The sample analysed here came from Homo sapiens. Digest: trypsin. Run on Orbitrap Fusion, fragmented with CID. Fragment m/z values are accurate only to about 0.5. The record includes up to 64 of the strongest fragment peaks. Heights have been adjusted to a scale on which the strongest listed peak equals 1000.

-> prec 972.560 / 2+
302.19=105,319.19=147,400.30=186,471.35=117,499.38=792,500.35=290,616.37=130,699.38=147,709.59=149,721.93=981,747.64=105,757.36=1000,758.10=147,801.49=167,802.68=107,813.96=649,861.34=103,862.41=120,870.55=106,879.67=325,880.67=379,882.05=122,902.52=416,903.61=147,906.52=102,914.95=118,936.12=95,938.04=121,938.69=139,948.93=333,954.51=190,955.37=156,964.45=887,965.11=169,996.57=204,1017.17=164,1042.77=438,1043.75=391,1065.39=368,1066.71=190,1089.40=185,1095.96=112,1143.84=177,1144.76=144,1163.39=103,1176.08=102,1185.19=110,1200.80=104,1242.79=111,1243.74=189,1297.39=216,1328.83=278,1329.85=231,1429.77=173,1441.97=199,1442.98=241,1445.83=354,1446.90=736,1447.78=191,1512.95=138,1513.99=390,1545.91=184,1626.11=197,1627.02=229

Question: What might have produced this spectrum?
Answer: [+229.1629]-AVVPLGLYTGQLALNW, near certain

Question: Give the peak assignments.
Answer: 319.19 [y2], 616.37 [y5], 801.49 [y7], 902.52 [y8], 1065.39 [y9], 1445.83 [y13], 400.30 [b2], 499.38 [b3], 709.59 [b5], 879.67 [b7], 1042.77 [b8], 1143.84 [b9], 1200.80 [b10], 1328.83 [b11], 1441.97 [b12], 1512.95 [b13], 1626.11 [b14], 302.19 [y2-NH3], 471.35 [a3], 964.45 [precursor-NH3²⁺], 500.35 [b3 iso1], 802.68 [y7 iso1], 903.61 [y8 iso1], 1144.76 [b9 iso1], 1329.85 [b11 iso1]

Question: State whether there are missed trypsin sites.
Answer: Zero.

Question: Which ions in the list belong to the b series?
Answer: b2, b3, b5, b7, b8, b9, b10, b11, b12, b13 and b14.

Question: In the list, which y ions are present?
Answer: y2, y5, y7, y8, y9 and y13.